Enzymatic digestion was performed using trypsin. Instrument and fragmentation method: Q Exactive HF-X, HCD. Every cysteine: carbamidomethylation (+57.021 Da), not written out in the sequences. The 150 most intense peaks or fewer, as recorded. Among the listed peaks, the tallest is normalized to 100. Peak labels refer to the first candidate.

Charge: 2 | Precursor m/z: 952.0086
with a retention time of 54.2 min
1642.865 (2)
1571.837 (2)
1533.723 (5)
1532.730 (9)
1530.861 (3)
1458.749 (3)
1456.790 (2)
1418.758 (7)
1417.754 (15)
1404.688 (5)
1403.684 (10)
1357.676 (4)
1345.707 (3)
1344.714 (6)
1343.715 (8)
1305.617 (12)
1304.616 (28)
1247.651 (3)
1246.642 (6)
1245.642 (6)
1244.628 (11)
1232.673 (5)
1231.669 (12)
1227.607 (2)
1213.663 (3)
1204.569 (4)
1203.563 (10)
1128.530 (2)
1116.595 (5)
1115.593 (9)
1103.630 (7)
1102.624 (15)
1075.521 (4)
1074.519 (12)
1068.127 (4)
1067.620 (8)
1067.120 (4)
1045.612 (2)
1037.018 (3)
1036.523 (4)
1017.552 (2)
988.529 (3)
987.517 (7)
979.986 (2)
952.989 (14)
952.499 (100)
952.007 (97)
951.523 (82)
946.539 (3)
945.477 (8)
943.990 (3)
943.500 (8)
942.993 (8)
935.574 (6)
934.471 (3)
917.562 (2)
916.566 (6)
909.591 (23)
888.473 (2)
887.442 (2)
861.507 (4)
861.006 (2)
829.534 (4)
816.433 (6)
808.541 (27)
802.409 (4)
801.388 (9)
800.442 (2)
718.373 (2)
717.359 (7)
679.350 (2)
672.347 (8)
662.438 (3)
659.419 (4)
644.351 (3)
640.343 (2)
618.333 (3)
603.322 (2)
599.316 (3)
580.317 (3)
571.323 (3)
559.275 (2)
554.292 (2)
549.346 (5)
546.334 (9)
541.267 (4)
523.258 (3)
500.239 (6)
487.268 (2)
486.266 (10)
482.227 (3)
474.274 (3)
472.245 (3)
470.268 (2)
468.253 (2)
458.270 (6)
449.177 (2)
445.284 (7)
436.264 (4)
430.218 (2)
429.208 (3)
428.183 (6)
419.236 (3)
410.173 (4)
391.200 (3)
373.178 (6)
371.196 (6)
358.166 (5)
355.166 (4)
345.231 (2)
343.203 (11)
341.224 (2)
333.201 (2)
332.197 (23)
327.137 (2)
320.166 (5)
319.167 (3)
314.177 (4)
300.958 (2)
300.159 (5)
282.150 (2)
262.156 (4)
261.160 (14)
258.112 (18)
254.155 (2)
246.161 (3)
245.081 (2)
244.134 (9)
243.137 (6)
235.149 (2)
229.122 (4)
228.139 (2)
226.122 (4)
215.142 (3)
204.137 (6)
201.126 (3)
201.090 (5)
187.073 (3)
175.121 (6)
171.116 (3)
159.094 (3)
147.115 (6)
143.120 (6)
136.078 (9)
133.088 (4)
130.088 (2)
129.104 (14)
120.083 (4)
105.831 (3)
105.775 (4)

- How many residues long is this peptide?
  18 residues long.

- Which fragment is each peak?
  y1+ +K at 147.115, y2+ +G at 204.137, y3+ +G at 261.160, y4+ +A at 332.197, y5+ +I at 445.284, y6+ +T at 546.334, y7+ +L at 659.419, y9+ +GL at 829.534, y10+ +S at 916.566, y11+ +E at 1045.612, y12+ +G at 1102.624, y13+ +E at 1231.669, y14+ +W at 1417.754, b2+ +KD at 244.134, b3+ +E at 373.178, b4+ +I at 486.266, b5+ +W at 672.347, b6+ +E at 801.388, b12+ at 1357.676, b12++ at 679.350, b13+ +T at 1458.749, b14+ +I at 1571.837, b15+ +A at 1642.865, y1-H2O+ at 129.104, y1-NH3+ at 130.088, y13-H2O+ at 1213.663, b2-H2O+ at 226.122, b3-H2O+ at 355.166, b4-H2O+ at 468.253, a4+ at 458.270, a5+ at 644.351, precursor-H2O++ at 942.993, precursor++ at 952.007, int TIAG at 343.203, int DEI at 358.166, immonium W at 159.094, y4+ M+1 at 333.201, b4+ M+1 at 487.268, y10+ M+1 at 917.562, precursor-H2O++ M+1 at 943.500, y12+ M+1 at 1103.630, y13+ M+1 at 1232.673, y14+ M+1 at 1418.758

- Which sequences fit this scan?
  KDEIWEGESGLLTIAGGK, secure, 99%
Probably co-isolated: AEGIEVTEEEVNEEVAR (2+), giving y1+ at 175.121, b2+ at 201.090, y2+ at 246.161, b3+ at 258.112, y3+ at 345.231, b4+ at 371.196, y4+ at 474.274, b5+ at 500.239, b6+ at 599.316, y5+ at 603.322, y6+ at 717.359, y7+ at 816.433, y8+ at 945.477, y9+ at 1074.519, y10+ at 1203.563, y11+ at 1304.616, y12+ at 1403.684, y13+ at 1532.730